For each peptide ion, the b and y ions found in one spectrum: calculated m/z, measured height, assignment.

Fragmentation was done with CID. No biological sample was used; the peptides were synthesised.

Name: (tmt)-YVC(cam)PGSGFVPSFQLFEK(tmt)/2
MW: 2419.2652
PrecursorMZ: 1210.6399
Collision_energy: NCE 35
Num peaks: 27
376.276 60 y1
393.234 120 b1
492.302 170 b2
505.318 60 y2
652.333 440 b3
765.471 90 y4
806.407 50 b5
807.940 10 y12++
884.977 30 y14++
893.439 170 b6
950.460 110 b7
964.993 30 y15++
1040.598 80 y6
1097.529 450 b8
1127.630 50 y7
1196.597 210 b9
1224.683 999 y8
1323.751 160 y9
1380.682 30 b11
1470.819 50 y10
1527.750 160 b12
1614.873 50 y12
1655.809 40 b13
1671.894 50 y13
1768.893 420 b14
1915.961 30 b15
1928.978 110 y15

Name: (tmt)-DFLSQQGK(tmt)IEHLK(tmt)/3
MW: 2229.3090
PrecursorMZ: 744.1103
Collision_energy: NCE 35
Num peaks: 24
313.713 43 y3++
345.197 608 b1
376.276 521 y1
489.360 348 y2
492.266 130 b2
605.350 174 b3
613.405 130 y6++
626.419 521 y3
641.916 391 y7++
681.893 825 b8++
692.382 869 b4
705.945 478 y8++
755.461 217 y4
769.975 87 y9++
802.956 869 b10++
813.491 391 y10++
820.440 87 b5
868.545 304 y5
870.033 261 y11++
871.486 652 b11++
928.028 348 b12++
943.567 999 y12++
948.499 130 b6
1005.520 87 b7

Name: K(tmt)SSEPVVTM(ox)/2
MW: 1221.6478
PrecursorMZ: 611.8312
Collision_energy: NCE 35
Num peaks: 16
267.101 490 y2
366.169 250 y3
379.716 10 b5++
429.250 30 b6++
445.297 30 b2
465.238 10 y4
478.784 190 b7++
529.308 360 b8++
532.329 20 b3
562.291 519 y5
661.372 549 b4
691.333 10 y6
778.365 20 y7
857.493 599 b6
956.561 999 b7
1057.609 170 b8

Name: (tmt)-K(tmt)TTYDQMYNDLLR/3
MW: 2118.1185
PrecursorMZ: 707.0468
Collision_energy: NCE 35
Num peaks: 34
288.203 26 y2
294.218 53 b1++
344.742 53 b2++
395.265 79 b3++
401.287 237 y3
462.734 66 y7++
476.797 39 b4++
516.314 26 y4
526.763 13 y8++
534.310 920 b5++
584.277 53 y9++
587.428 79 b1
598.340 302 b6++
630.357 66 y5
663.860 210 b7++
665.808 39 y10++
688.476 66 b2
745.392 145 b8++
766.856 26 y12++
789.523 26 b3
793.420 197 y6
802.413 79 b9++
859.927 999 b10++
916.469 197 b11++
924.461 92 y7
952.587 26 b4
973.011 158 b12++
1052.519 302 y8
1067.614 66 b5
1167.546 53 y9
1195.672 13 b6
1330.610 39 y10
1431.657 26 y11
1532.705 26 y12

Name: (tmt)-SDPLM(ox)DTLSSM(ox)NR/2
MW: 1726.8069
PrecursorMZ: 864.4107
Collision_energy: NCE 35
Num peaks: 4
432.229 999 b2
824.393 500 y7
904.428 285 b6
1296.592 571 y11

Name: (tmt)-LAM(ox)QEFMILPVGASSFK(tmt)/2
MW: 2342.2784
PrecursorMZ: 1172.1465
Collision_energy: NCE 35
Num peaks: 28
343.254 20 b1
376.276 60 y1
414.291 30 b2
523.344 30 y2
561.327 30 b3
610.376 50 y3
689.385 40 b4
697.408 70 y4
768.445 40 y5
818.428 70 b5
825.467 200 y6
924.535 20 y7
965.496 80 b6
1021.588 999 y8
1096.537 190 b7
1134.672 410 y9
1209.621 290 b8
1247.756 140 y10
1322.705 370 b9
1378.797 100 y11
1419.758 10 b10
1518.826 40 b11
1525.865 70 y12
1575.848 20 b12
1646.885 10 b13
1654.908 30 y13
1782.966 10 y14
1968.017 10 b16

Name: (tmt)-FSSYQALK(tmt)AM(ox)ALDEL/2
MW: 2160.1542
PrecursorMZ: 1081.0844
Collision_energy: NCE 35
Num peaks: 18
692.405 121 b8++
714.366 61 b4
727.924 151 b9++
801.442 121 b10++
805.937 30 y12++
836.960 363 b11++
842.425 61 b5
849.453 61 y13++
893.502 303 b12++
913.462 91 b6
951.016 394 b13++
1015.537 999 b14++
1026.546 91 b7
1135.623 61 y8
1248.707 30 y9
1319.744 30 y10
1383.804 91 b8
1454.841 30 b9

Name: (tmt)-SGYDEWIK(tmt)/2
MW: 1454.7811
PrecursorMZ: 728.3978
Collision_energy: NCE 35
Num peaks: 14
317.202 50 b1
374.224 40 b2
376.276 350 y1
489.360 180 y2
537.287 90 b3
652.314 999 b4
675.439 340 y3
781.357 290 b5
804.482 729 y4
919.509 110 y5
967.436 250 b6
1080.520 220 b7
1082.572 40 y6
1139.593 100 y7

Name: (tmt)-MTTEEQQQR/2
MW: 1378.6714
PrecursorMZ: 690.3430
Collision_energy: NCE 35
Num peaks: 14
303.178 20 y2
361.211 420 b1
431.236 90 y3
462.258 170 b2
559.295 999 y4
563.306 230 b3
692.349 60 b4
817.380 100 y6
821.391 959 b5
918.428 250 y7
949.450 410 b6
1019.475 889 y8
1077.508 390 b7
1205.567 280 b8

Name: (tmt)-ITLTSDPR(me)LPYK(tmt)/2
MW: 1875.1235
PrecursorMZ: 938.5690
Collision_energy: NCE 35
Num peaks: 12
343.254 10 b1
376.276 10 y1
444.302 10 b2
508.826 200 y6++
557.386 20 b3
636.392 30 y3
658.434 20 b4
745.466 10 b5
749.476 20 y4
860.493 889 b6
1016.645 999 y6
1533.884 20 y11

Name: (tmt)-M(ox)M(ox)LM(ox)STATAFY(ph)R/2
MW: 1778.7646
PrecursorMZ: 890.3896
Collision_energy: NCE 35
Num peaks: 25
377.206 210 b1
418.149 170 y2
498.713 10 y8++
524.241 80 b2
565.217 300 y3
572.231 60 y9++
628.773 10 y10++
636.254 390 y4
637.325 260 b3
702.290 80 y11++
737.302 320 y5
784.360 360 b4
808.339 999 y6
871.393 260 b5
909.387 200 y7
972.440 150 b6
996.419 340 y8
1043.477 180 b7
1143.454 170 y9
1144.525 250 b8
1215.562 100 b9
1256.538 160 y10
1362.630 170 b10
1403.573 170 y11
1605.660 100 b11

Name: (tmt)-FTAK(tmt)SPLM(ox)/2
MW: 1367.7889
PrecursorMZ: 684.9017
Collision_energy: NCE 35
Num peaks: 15
376.190 60 y3
377.239 110 b1
453.794 120 b4++
463.222 40 y4
478.286 60 b2
497.310 250 b5++
545.837 20 b6++
549.323 50 b3
602.379 999 b7++
820.480 60 y5
891.517 50 y6
906.581 80 b4
992.565 120 y7
993.613 170 b5
1203.750 10 b7

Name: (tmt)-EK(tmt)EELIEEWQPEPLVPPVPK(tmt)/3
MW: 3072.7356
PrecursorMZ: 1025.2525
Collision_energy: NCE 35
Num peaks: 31
376.276 20 y1
383.755 110 y5++
473.328 200 y2
538.357 30 y8++
572.397 30 y3
651.405 50 y10++
665.387 30 b7++
669.450 30 y4
715.434 20 y11++
729.908 80 b8++
766.502 919 y5
822.948 110 b9++
865.571 50 y6
872.995 40 y13++
886.977 939 b10++
935.504 10 b11++
978.655 10 y7
994.059 10 y15++
1000.025 170 b12++
1048.551 10 b13++
1075.708 120 y8
1105.093 100 b14++
1154.627 999 b15++
1200.724 20 b6
1204.750 10 y9
1301.803 280 y10
1329.767 20 b7
1458.809 30 b8
1644.889 30 b9
1772.947 140 b10
1999.042 20 b12

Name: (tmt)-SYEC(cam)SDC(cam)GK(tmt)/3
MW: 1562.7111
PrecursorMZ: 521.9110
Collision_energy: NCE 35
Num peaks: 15
217.152 40 y2++
297.168 170 y3++
354.681 150 y4++
376.276 290 y1
398.197 250 y5++
433.297 999 y2
478.212 400 y6++
480.266 360 b2
593.328 440 y3
609.308 330 b3
708.355 290 y4
769.339 180 b4
795.387 210 y5
856.371 130 b5
971.398 70 b6